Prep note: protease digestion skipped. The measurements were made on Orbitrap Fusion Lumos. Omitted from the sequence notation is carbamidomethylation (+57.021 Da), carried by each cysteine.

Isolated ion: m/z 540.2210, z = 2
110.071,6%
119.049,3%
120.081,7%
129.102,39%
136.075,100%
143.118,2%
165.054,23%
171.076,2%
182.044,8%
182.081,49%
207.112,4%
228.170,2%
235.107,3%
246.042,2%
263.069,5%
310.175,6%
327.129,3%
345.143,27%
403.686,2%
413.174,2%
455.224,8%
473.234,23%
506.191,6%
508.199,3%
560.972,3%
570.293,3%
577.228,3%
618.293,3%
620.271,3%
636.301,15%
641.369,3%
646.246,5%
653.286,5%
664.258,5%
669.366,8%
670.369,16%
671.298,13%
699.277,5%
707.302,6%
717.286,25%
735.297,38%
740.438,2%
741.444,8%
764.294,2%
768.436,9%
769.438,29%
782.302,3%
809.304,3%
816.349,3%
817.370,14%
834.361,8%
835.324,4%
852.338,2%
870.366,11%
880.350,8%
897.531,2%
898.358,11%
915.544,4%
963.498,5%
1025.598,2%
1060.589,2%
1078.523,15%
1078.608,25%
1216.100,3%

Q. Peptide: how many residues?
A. 9 residues in total.

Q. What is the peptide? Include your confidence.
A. DM[+15.9949]KDGTAYY
Conf.: near certain, 99%

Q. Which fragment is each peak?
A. immonium Y = 136.075; y1 = 182.081; internal AY-28 = 207.112; internal AY = 235.107; b2 = 263.069; y2 = 345.143; b4 = 506.191; b6-18 = 646.246; b6 = 664.258; b7-64 = 671.298; a7 = 707.302; b7-18 = 717.286; b7 = 735.297; y7 = 817.370; b8-64 = 834.361; a8 = 870.366; b8-18 = 880.350; b8 = 898.358